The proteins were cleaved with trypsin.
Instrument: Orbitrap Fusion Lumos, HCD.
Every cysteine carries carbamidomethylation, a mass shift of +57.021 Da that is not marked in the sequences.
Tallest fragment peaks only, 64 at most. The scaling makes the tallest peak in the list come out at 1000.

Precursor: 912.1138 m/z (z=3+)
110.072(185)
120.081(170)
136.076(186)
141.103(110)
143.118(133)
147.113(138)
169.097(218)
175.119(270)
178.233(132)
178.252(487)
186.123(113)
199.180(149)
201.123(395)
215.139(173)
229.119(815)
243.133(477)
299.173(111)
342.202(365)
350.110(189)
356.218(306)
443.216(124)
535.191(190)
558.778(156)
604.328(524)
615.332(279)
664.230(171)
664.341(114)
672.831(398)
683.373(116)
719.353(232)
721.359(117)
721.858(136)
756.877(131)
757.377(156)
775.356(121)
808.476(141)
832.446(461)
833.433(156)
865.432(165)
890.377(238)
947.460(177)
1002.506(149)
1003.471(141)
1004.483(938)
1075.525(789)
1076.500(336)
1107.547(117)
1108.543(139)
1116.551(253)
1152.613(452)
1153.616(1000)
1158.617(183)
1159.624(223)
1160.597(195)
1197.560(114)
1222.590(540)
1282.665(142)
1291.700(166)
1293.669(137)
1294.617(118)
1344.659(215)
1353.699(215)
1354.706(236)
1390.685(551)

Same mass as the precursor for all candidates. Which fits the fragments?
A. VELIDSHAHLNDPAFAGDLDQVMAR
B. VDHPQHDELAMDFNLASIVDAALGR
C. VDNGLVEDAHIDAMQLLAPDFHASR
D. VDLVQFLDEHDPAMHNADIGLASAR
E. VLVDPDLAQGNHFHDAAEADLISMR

Answer: A
Compare the matched b and y ions: 17 for A, 1 for B, 2 for C, 1 for D and 2 for E.

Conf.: 98%
Assignments:
175.12  y1
604.33  y5
719.35  y6
832.45  y7
947.46  y8
1004.48  y9
1075.53  y10
1222.59  y11
1390.69  y13
229.12  b2
342.20  b3
865.43  b8
1002.51  b9
1344.66  b12
672.83  b12^2+
721.36  b13^2+
756.88  b14^2+
201.12  a2
141.10  internal-PA-CO
169.10  internal-PA
215.14  internal-EL-CO
243.13  internal-EL
356.22  internal-ELI
110.07  Imm-H
120.08  Imm-F
721.86  b13^2+ M+1
757.38  b14^2+ M+1